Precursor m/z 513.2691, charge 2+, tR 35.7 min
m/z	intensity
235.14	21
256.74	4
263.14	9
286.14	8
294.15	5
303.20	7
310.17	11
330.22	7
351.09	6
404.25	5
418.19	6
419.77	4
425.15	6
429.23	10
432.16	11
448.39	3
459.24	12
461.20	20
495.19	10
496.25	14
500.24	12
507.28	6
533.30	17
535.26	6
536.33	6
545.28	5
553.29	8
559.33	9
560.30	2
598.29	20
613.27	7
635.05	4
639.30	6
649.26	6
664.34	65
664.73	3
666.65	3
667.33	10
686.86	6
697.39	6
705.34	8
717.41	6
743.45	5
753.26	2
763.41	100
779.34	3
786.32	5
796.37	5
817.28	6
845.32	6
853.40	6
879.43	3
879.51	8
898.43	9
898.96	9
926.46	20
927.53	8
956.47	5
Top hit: VYVMETVGK
Certainty: very strong
Alternatives: none found
Monoisotopic mass: 1024.5263 Da
Precursor error: -2.6 ppm
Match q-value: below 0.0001
Order not fixed by the main ion series: V7-G8
Assignments: a2 at 235.14 | b2 at 263.14 | y3 at 303.20 | y4 at 404.25 | int(VMET) at 461.20 | y5 at 533.30 | y6 at 664.34 | y7 at 763.41 | b8 at 879.43 | y8 at 926.46

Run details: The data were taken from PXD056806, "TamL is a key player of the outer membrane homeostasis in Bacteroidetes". The origin of the sample is Flavobacterium johnsoniae. Conditions of this sample: medium: CYE medium. The digest was prepared with trypsin. Measurements were performed with timsTOF Pro as the instrument.